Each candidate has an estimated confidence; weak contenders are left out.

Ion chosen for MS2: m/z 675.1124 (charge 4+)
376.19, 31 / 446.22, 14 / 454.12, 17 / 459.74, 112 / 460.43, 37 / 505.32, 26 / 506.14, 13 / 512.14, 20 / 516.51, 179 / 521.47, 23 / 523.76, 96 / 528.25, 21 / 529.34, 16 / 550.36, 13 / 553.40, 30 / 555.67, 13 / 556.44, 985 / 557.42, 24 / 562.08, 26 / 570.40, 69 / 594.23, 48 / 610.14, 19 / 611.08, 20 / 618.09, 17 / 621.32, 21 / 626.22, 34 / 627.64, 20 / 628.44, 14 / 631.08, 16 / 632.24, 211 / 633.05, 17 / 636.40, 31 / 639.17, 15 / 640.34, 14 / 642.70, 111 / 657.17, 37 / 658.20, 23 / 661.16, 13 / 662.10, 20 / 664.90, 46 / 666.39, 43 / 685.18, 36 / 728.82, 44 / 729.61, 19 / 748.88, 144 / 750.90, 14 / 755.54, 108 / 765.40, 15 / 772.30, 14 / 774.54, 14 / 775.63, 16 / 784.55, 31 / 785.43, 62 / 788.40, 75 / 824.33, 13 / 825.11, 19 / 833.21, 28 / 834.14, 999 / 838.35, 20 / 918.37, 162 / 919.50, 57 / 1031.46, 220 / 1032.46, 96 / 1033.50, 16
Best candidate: (tmt)-VEAPEYIPISDDPK(tmt)AS(ph)AK(tmt)
Conf.: very high, 99%
Modifications: a TMT 6/10/11-plex tag on the N-terminus, a TMT 6/10/11-plex tag on K14, phosphorylation on S16 and a TMT 6/10/11-plex tag on K18 | Chemical formula: C110[13C]12H197N23[15N]3O39P | Precursor mass error: -2.9 ppm | Backbone bonds with an ion: 8 of 17 | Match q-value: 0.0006 | Source protein: Lysine-rich nucleolar protein 1 (KNOP1, Q1ED39) | Residues: 250-267
Annotated peaks: y1 (376.19), y6++ (570.40), y9++ (728.82), y11++ (834.14), y11+++ (556.44), b4 (626.22), b5 (755.54), b6 (918.37), b6++ (459.74), b7 (1031.46), b9++ (621.32), b10++ (664.90), y8-H3PO4++ (636.40), b7++ or y3-H3PO4 (516.51), y11-H3PO4+++ or y10+++ (523.76), b6 isotope (919.50), b7 isotope (1032.46)

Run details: The biological material was derived from Homo sapiens. Experimental condition: strain: HEK293T; material: cells; extract: phosphopeptide enrichment (Fe-NTA); fraction: 6. The digesting enzyme was trypsin. Acquisition: CID on Orbitrap Fusion Lumos. Fragments were measured at unit resolution, so match them within 0.5 m/z.